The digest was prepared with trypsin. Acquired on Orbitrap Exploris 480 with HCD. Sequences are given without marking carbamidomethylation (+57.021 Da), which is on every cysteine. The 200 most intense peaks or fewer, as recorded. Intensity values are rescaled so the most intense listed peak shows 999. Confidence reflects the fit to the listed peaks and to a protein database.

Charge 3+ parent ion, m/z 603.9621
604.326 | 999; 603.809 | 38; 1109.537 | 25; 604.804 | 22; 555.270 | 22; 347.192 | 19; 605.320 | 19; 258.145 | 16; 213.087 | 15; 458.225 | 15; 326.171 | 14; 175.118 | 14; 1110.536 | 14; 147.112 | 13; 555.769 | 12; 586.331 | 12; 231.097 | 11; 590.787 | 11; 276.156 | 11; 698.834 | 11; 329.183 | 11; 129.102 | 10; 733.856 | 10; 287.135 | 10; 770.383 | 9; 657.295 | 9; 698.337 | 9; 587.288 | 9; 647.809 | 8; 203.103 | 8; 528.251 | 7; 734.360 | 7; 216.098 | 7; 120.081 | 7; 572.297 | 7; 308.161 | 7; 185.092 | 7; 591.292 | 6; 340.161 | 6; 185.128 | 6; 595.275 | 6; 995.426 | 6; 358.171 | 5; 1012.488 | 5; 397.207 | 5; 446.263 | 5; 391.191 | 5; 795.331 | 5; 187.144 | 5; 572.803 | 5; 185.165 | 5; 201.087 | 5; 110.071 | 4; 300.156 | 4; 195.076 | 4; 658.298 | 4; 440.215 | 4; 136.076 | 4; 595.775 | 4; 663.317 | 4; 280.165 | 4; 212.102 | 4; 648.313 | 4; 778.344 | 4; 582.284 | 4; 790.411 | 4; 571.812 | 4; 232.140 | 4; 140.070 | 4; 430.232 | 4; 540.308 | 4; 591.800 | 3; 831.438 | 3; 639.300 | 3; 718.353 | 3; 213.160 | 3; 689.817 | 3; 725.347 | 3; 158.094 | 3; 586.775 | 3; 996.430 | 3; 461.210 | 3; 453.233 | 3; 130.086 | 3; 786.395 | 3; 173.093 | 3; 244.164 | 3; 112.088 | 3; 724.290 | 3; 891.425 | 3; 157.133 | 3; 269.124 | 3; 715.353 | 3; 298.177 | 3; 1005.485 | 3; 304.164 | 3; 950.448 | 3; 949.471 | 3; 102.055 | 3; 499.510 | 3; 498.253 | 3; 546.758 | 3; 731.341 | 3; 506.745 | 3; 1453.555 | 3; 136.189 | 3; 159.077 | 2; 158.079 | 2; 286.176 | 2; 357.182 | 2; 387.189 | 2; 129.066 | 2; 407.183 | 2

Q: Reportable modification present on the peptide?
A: Modifications to report: none.

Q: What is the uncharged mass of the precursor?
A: Result 1808.864 Da; calc: (m/z − 1.00728) × 3.

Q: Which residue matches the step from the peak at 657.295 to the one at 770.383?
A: It works out to 113.088, which fits leucine or isoleucine (L/I) (residue mass 113.084).

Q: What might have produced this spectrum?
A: ETIATNAPNQIEHSER (99%)

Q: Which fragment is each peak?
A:
y9	1109.537
y9²⁺	555.270
b2-H2O	213.087
b3-H2O	326.171
y1	175.118
y9 isotope	1110.536
y9²⁺ isotope	555.769
b2	231.097
y10²⁺	590.787
y12²⁺ isotope	698.834
y13²⁺	733.856
y2-NH3	287.135
y6	770.383
y5	657.295
y12²⁺	698.337
y11²⁺	647.809
a2	203.103
y4	528.251
y13²⁺ isotope	734.360
y10²⁺ isotope	591.292
internal PNQ	340.161
internal ATNA	358.171
y8	1012.488
b4-H2O	397.207
y3	391.191
immonium H	110.071
y5 isotope	658.298
y11²⁺ isotope	648.313
y10-NH3²⁺	582.284
y14²⁺	790.411
y11-NH3²⁺	639.300
y12-NH3²⁺	689.817
y13-NH3²⁺	725.347
y1-NH3	158.094
immonium R-NH3	112.088
y2	304.164
a1	102.055
b5-H2O	498.253
y9-NH3²⁺	546.758
y8²⁺	506.745
internal TIA	286.176

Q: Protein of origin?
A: histidine kinase (RL0540, Q1MLW9, Rhizobium johnstonii), residues 127 to 142; the same sequence is also encoded elsewhere (other genes: 6).

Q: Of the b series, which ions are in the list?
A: b2.

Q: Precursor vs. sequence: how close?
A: -0.5 ppm, based on a calculated m/z of 603.9624.

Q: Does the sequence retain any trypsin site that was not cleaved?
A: No, none.